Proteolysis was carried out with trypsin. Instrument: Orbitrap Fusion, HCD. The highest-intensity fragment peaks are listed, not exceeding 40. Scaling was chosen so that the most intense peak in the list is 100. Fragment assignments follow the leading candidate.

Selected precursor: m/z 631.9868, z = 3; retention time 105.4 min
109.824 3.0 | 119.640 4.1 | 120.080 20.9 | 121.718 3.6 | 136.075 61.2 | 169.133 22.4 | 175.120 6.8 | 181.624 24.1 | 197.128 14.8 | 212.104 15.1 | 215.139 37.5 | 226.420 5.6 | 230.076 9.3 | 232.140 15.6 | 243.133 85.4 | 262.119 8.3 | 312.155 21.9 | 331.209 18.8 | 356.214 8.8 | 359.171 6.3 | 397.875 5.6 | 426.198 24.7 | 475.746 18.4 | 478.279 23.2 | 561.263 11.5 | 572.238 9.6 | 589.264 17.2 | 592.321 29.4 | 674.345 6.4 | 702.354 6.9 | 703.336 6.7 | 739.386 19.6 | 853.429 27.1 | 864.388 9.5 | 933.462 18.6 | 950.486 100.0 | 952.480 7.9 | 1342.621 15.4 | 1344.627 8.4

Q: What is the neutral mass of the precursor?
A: It is 1892.939 Da, since (m/z − 1.00728) × 3 gives that value.

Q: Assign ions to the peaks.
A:
- y(1) +R, 175.120
- y(2) +G, 232.140
- y(3) +V, 331.209
- y(4) +F, 478.279
- y(5) +N, 592.321
- y(6) +F, 739.386
- y(7) +N, 853.429
- y(8) +P, 950.486
- y(8)(2+), 475.746
- y(11) +DNY, 1342.621
- b(2) +LE, 243.133
- b(3) +I, 356.214
- y(8)-17, 933.462
- a(2), 215.139
- internal-PV-28, 169.133
- internal-PV, 197.128
- internal-PN, 212.104
- internal-DN, 230.076
- internal-NF, 262.119
- internal-PVD, 312.155
- internal-PNF, 359.171
- internal-PVDN, 426.198
- internal-PVDNY, 589.264
- imm F, 120.080
- imm Y, 136.075

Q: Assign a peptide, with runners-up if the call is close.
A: LEIPVDNYPNFNFVGR
Match confidence: near certain, 99%

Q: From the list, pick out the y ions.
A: y1, y2, y3, y4, y5, y6, y7, y8 and y11.

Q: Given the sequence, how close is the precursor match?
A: The error is -1.9 ppm relative to the theoretical m/z of 631.9880.

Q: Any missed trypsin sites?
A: There are none.